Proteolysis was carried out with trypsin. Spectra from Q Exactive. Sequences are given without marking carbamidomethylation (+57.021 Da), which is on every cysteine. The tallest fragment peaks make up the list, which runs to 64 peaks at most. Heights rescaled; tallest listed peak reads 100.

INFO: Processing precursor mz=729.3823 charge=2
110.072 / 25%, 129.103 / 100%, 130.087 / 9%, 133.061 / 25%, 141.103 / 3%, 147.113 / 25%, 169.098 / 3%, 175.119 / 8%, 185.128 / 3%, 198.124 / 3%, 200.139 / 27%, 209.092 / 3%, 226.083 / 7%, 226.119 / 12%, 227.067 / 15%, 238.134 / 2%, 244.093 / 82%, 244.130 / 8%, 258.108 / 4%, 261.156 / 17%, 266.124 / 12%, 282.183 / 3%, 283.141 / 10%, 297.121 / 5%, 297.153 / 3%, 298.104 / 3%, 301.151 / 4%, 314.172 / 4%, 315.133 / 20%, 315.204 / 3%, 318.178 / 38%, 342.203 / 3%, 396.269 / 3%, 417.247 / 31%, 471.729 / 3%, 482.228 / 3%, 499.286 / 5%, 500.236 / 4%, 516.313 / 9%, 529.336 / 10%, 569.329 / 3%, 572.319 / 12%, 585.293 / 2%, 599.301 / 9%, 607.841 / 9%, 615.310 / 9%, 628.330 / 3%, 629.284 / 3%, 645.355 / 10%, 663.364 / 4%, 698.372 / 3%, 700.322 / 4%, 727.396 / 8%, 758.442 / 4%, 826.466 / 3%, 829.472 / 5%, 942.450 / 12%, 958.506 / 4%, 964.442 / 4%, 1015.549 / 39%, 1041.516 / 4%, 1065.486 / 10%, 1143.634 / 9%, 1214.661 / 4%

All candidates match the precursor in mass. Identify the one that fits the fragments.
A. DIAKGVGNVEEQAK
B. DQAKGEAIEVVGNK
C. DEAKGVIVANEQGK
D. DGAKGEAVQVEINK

B, peptide DQAKGEAIEVVGNK. How many b and y ions match? 1 for A, 22 for B, 1 for C and 8 for D.

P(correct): 0.99
Interpreted peaks: 129.103 = y1-H2O, 130.087 = y1-NH3, 147.113 = y1, 185.128 = int(AI), 200.139 = int(AK), 226.083 = b2-H2O, 227.067 = b2-NH3, 244.093 = b2, 244.130 = y2-NH3, 258.108 = int(GEA), 261.156 = y2, 297.121 = b3-H2O, 298.104 = b3-NH3, 301.151 = y3-NH3, 314.172 = int(EAI), 315.133 = b3, 318.178 = y3, 342.203 = int(IEV), 417.247 = y4, 471.729 = b9^2, 482.228 = b5-H2O, 499.286 = y5-NH3, 516.313 = y5, 572.319 = y11^2, 599.301 = b12^2, 607.841 = y12^2, 628.330 = y6-NH3, 629.284 = b6, 645.355 = y6, 663.364 = y13-NH3^2, 700.322 = b7, 758.442 = y7, 829.472 = y8, 942.450 = b9, 958.506 = y9, 1015.549 = y10, 1041.516 = b10, 1143.634 = y11, 1214.661 = y12